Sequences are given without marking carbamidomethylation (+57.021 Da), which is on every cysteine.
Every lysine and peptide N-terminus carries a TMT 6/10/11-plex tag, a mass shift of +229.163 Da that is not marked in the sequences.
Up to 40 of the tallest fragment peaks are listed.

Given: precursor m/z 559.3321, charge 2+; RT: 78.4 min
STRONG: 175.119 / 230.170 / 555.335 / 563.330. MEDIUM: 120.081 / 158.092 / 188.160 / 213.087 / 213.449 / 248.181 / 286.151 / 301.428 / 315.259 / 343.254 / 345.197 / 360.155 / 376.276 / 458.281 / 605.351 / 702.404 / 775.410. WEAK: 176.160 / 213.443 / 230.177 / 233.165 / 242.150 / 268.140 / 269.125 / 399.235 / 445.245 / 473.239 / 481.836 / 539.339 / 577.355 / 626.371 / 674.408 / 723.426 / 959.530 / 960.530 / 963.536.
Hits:
1. LPDFLQR (90%)
Molecular formula: C49[13C]4H85N12[15N]O13
Theoretical neutral mass: 1116.6494 Da
Bonds covered: 4 of 6
Protein's organism: Mus musculus
Order taken from the database: P2-D3, L5-Q6
Assigned peaks: immonium F at 120.081, y1-NH3 at 158.092, y1 at 175.119, PD internal at 213.087, cleaved tag at 230.170, LQ internal at 242.150, y2-NH3 at 286.151, a1 at 315.259, b1 at 343.254, PDF internal at 360.155, y3-NH3 at 399.235, PDFL internal at 473.239, b3 at 555.335, y4 at 563.330, a4 at 674.408, b4 at 702.404, y6 at 775.410

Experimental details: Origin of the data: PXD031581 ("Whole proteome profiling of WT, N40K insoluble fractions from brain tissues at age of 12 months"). The specimen is from Mus musculus. Recorded for this sample: run type: fraction series; material: hippocampus; time: 12 months of age; extract: RIPA-insoluble fraction (8 M urea, 2% SDS); tmt mix: wild type and N40K transgenic; fraction: 25. The proteins had been digested by trypsin. The instrument was Q Exactive HF, and the fragmentation method was HCD.